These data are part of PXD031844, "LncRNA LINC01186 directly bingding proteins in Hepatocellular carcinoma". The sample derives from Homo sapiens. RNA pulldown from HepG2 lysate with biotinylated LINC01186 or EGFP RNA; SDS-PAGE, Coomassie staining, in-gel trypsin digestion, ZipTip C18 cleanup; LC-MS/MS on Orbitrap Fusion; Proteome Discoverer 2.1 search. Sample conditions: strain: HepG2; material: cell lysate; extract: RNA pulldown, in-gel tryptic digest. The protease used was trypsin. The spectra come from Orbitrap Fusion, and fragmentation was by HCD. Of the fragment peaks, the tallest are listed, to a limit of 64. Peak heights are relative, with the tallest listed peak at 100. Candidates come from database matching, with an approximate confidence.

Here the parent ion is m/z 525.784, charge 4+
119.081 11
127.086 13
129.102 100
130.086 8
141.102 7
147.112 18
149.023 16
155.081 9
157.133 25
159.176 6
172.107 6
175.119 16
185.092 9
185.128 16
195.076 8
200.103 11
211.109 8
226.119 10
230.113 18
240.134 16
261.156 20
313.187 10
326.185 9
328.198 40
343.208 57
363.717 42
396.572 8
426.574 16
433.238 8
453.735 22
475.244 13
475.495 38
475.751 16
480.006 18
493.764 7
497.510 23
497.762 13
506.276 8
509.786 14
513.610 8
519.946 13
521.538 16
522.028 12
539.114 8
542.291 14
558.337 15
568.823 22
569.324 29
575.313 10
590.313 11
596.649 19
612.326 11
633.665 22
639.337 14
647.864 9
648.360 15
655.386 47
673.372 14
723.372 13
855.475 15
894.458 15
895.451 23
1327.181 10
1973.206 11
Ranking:
#1 LAQKEKTAM[+15.9949]EVEAPSKPAR, probability 99%
Modifications: oxidation on M9
Molecular formula: C89H154N26O30S
Calculated mass: 2099.1045 Da
Backbone bonds with an ion: 10 of 18
Protein match: Uncharacterized protein C11orf98 (C11orf98, E9PRG8)
Organism: Homo sapiens
Measured neutral mass: 2099.107 Da
Labelled peaks:
119.081 11 none
127.086 13 none
129.102 100 none
130.086 8 none
141.102 7 none
147.112 18 none
149.023 16 none
155.081 9 none
157.133 25 a2
159.176 6 none
172.107 6 y3^2
175.119 16 y1
185.092 9 none
185.128 16 b2
195.076 8 none
200.103 11 none
211.109 8 none
226.119 10 none
230.113 18 none
240.134 16 none
261.156 20 none
313.187 10 b3
326.185 9 y3-NH3
328.198 40 y6^2
343.208 57 y3
363.717 42 y7^2
396.572 8 none
426.574 16 none
433.238 8 none
453.735 22 none
475.244 13 none
475.495 38 none
475.751 16 none
480.006 18 none
493.764 7 none
497.510 23 y18^4
497.762 13 y18^4+i
506.276 8 none
509.786 14 precursor-CH4SO^4
513.610 8 none
519.946 13 none
521.538 16 none
522.028 12 none
539.114 8 none
542.291 14 y10^2
558.337 15 y5
568.823 22 none
569.324 29 none
575.313 10 none
590.313 11 none
596.649 19 y16^3
612.326 11 none
633.665 22 none
639.337 14 y17^3
647.864 9 none
648.360 15 none
655.386 47 y6
673.372 14 none
723.372 13 b13^2
855.475 15 y8
894.458 15 y16^2
895.451 23 none
1327.181 10 none
1973.206 11 none